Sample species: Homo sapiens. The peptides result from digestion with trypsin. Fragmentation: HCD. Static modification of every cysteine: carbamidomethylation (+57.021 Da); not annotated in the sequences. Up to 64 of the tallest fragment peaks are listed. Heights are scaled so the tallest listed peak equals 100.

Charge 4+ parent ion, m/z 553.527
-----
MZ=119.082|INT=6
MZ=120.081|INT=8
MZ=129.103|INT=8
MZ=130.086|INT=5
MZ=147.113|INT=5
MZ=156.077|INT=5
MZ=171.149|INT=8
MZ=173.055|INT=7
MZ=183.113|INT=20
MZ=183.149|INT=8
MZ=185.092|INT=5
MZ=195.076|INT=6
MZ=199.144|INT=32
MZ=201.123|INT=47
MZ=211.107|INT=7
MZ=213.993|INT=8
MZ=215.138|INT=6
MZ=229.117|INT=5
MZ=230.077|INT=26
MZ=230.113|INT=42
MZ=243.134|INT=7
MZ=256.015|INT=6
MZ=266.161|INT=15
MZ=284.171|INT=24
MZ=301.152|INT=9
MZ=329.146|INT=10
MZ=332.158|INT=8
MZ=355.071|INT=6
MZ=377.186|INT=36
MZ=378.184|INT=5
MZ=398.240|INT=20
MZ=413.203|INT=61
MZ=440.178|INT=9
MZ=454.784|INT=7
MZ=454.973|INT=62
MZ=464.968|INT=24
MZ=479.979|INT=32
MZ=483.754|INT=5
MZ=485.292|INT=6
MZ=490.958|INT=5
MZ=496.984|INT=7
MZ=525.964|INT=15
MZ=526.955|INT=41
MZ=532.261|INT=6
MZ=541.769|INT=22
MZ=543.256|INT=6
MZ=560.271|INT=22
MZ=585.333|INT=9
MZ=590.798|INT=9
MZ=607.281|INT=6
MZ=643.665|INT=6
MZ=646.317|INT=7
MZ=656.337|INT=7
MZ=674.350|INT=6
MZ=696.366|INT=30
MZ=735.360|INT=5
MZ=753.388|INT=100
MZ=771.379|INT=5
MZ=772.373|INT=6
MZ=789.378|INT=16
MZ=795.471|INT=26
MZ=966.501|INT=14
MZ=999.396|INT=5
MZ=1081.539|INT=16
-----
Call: TQFPSLDIEVDGGVGPDTVHK
Estimated probability: 99%
Elemental formula: C97H151N25O34
Monoisotopic mass: 2210.0855 Da
Intensity explained: 45%
Neutral mass: 2210.079 Da
Stretches of unproven order: T1-Q2, P4-L6, I8-E9, V10-D11, G12-V14, P16-V19
Fragment annotation:
m/z 120.081: imm(F)
m/z 129.103: y1-H2O
m/z 130.086: y1-NH3
m/z 147.113: y1
m/z 230.077: internal-DGG
m/z 230.113: b2
m/z 266.161: y2-H2O
m/z 284.171: y2
m/z 329.146: internal-VDGG
m/z 332.158: internal-FPS
m/z 377.186: b3
m/z 413.203: internal-PSLD
m/z 483.754: y10^2
m/z 532.261: y11-H2O^2
m/z 543.256: b5-H2O
m/z 590.798: y12^2
m/z 646.317: y13-H2O^2
m/z 656.337: b6-H2O
m/z 674.350: b6
m/z 696.366: y6
m/z 753.388: y7
m/z 789.378: b7
m/z 966.501: y10